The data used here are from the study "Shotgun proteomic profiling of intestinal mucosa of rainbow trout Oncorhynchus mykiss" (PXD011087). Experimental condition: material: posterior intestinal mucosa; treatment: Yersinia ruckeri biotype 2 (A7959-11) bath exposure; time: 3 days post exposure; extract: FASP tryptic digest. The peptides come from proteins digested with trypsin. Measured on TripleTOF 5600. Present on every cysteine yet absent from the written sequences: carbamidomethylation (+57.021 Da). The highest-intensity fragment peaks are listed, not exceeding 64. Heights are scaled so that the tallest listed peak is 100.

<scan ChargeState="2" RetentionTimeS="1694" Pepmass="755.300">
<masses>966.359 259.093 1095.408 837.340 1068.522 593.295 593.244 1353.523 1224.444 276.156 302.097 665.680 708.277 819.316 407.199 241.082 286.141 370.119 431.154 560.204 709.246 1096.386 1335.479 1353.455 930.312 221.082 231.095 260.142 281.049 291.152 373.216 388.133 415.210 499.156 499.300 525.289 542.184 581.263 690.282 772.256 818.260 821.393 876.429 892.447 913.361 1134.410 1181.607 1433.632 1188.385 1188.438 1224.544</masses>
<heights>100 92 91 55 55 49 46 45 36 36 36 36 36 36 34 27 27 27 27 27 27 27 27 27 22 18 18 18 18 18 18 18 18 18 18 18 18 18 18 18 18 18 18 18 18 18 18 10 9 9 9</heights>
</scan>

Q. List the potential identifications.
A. GVEEEEEDGEMKE
Estimated probability: 99%

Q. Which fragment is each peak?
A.
mz,ion
276.156,y2 +KE
407.199,y3 +M
708.277,y6 +DGE
837.340,y7 +E
966.359,y8 +E
1095.408,y9 +E
1224.444,y10 +E
1353.523,y11 +E
286.141,b3 +GVE
690.282,y6-H2O
819.316,y7-H2O
1335.479,y11-H2O